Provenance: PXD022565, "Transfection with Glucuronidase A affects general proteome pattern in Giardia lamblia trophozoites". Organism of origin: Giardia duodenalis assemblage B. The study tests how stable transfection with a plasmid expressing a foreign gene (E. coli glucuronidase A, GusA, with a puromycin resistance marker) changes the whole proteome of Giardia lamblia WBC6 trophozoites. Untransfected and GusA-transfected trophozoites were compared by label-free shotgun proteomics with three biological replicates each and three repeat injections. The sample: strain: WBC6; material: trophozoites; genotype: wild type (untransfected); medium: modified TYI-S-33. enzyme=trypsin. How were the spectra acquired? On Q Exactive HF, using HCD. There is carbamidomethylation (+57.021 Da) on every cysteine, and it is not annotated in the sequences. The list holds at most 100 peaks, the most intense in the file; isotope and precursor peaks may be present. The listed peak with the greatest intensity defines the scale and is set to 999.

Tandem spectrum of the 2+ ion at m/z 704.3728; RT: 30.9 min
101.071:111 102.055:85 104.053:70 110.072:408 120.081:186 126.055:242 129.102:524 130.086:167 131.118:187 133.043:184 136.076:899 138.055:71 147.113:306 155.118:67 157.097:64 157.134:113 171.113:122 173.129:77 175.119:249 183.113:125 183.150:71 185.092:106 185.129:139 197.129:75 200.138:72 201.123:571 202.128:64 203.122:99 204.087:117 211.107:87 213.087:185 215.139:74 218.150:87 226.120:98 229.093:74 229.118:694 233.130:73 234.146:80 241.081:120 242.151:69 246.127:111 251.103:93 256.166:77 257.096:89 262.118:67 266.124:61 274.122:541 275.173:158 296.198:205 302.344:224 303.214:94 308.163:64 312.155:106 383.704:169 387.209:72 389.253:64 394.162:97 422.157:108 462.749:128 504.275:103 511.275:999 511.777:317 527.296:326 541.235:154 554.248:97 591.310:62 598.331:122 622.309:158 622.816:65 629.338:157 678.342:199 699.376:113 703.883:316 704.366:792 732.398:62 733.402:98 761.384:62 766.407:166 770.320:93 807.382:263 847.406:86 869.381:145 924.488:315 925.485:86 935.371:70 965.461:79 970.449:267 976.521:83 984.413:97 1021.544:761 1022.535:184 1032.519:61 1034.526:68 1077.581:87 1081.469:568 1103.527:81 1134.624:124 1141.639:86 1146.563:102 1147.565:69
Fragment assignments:
ion	m/z
y1 +R	175.119
y5	527.296
y6 +A	598.331
y7 +T	699.376
y9 +PQ	924.488
y9^2	462.749
y10 +P	1021.544
y10^2	511.275
y11 +L	1134.624
b2 +LC	274.122
b3 +L	387.209
a2	246.127
imm Q	101.071
imm C(cam)	133.043
y10^2 M+1	511.777
y9 M+1	925.485
Leading candidate: LCLPPQTAPPGTR
Chance of being right: 99%
Elemental formula: C61H102N18O18S
Intensity explained: 25%
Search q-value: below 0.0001
Protein match: Methionyl-tRNA synthetase (QR46_4404, A0A132NNG2)
Species: Giardia duodenalis
Precursor neutral mass: 1406.731 Da
Residues the ladder does not order: L1-C2, P5-Q6, P9-T12